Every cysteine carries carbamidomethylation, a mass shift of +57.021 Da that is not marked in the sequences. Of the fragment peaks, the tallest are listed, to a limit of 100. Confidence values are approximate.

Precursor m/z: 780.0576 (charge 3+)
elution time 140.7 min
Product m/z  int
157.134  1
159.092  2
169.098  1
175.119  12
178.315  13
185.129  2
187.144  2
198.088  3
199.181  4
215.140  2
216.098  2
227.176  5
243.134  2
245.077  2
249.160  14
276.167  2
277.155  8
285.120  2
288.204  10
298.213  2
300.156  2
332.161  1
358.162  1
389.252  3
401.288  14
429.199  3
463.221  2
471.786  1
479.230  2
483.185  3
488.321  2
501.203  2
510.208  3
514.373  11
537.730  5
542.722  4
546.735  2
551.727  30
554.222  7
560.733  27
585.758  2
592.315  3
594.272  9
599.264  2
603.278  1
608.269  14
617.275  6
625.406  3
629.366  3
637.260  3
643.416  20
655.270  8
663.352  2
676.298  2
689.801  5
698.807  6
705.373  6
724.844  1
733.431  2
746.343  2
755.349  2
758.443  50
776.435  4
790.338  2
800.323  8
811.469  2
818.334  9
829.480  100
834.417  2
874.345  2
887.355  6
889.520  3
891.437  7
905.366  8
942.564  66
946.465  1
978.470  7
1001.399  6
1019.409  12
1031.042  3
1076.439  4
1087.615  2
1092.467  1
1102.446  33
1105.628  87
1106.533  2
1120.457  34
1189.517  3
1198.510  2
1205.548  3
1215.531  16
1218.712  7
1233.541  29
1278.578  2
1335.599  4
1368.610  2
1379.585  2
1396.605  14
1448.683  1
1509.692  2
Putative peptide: N[+0.9840]ETHATYSNTLYLADEIIIR
Est. probability: 0.99
Runners-up: none close
Error: +0.9 ppm | Backbone bonds with an ion: 17 of 19 | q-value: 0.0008 | Observed mass: 2337.151 Da | Order not fixed by the main ion series: N1-E2, T3-H4
Fragment ions:
m/z 829.480: y7
m/z 1105.628: y9
m/z 942.564: y8
m/z 758.443: y6
m/z 1120.457: b10
m/z 1102.446: b10-H2O
m/z 551.727: b10-H2O^2+
m/z 1233.541: b11
m/z 560.733: b10^2+
m/z 643.416: y5
m/z 1215.531: b11-H2O
m/z 1396.605: b12
m/z 249.160: internal LY-CO
m/z 608.269: b11-H2O^2+
m/z 401.288: y3
m/z 1019.409: b9
m/z 175.119: y1
m/z 514.373: y4
m/z 288.204: y2
m/z 818.334: b7
m/z 905.366: b8
m/z 655.270: b6
m/z 277.155: internal LY
m/z 800.323: b7-H2O
m/z 1218.712: y10
m/z 554.222: b5
m/z 617.275: b11^2+
m/z 698.807: b12^2+
m/z 887.355: b8-H2O
m/z 1001.399: b9-H2O
m/z 689.801: b12-H2O^2+
m/z 227.176: internal II
m/z 199.181: internal II-CO
m/z 483.185: b4
m/z 1205.548: a11
m/z 429.199: internal LADE
m/z 198.088: internal NT-H2O
m/z 637.260: b6-H2O
m/z 510.208: b9^2+
m/z 625.406: y5-H2O
m/z 215.140: internal TL
m/z 245.077: b2
m/z 501.203: b9-H2O^2+
m/z 187.144: internal TL-CO
m/z 243.134: internal EI
m/z 811.469: y7-H2O
m/z 300.156: internal LAD
m/z 1379.585: b12-NH3
m/z 185.129: internal LA
m/z 463.221: internal YLAD
m/z 1087.615: y9-H2O
m/z 755.349: b13^2+
m/z 790.338: a7
m/z 216.098: internal NT
m/z 1509.692: b13
m/z 746.343: b13-H2O^2+
m/z 1368.610: a12
m/z 157.134: internal LA-CO
m/z 1092.467: a10
m/z 471.786: y8^2+
m/z 358.162: internal DEI

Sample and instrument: The biological source of the sample is Homo sapiens. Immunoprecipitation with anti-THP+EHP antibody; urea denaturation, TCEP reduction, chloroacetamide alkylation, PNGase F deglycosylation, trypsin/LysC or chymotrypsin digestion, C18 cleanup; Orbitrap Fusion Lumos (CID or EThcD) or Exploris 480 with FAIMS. Conditions of this sample: method: Orbitrap Fusion Lumos, trypsin digest, EThcD. The peptides result from digestion with trypsin. How were the ions fragmented? By HCD.